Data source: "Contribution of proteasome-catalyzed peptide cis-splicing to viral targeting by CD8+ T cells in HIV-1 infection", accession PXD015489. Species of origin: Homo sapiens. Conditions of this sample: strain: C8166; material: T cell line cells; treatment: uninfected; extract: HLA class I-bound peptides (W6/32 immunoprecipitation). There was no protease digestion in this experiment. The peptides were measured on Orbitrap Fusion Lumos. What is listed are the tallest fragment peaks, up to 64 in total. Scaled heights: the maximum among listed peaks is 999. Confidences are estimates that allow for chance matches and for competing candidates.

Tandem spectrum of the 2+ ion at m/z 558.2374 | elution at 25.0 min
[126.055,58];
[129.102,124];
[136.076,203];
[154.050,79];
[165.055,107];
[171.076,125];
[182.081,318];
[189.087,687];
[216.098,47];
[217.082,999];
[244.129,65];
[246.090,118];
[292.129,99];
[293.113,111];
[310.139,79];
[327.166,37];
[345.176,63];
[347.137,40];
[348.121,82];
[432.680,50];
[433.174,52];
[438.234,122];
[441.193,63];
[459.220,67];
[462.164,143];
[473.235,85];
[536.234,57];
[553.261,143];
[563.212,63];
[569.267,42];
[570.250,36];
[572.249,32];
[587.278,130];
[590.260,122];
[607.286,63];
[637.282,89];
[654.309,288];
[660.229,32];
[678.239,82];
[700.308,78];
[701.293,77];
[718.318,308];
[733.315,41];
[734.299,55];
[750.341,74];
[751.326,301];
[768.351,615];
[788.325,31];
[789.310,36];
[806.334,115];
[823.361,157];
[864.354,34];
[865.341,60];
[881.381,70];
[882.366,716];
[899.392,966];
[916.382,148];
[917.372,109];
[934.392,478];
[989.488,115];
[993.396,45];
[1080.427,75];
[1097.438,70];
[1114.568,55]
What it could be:
* SEMNTDKQY (high, 99%)
Modified residues: none | Error: +0.1 ppm | Precursor neutral mass: 1114.460 Da
Labelled peaks: b2 217.082, y7 899.392, y7-NH3 882.366, a2 189.087, y6 768.351, b8 934.392, y1 182.081, y6-NH3 751.326, y5 654.309, imm. Y 136.076, b8-H2O 916.382, y4 553.261, b4 462.164, y3 438.234, internal-MN 246.090, b7 806.334, y2-NH3 293.113, b8-NH3 917.372, y2-H2O 292.129, y5-NH3 637.282, internal-TDKQ 473.235, b3 348.121, b6 678.239, y2 310.139, y6-H2O 750.341, y7-H2O 881.381, internal-NTDK 459.220, internal-DK 244.129, b5 563.212, y7-H2O(2+) 441.193, internal-TDK 345.176, y4-NH3 536.234, internal-NT 216.098, internal-MNT 347.137, internal-TDK-H2O 327.166, b7-NH3 789.310, b6-H2O 660.229, b7-H2O 788.325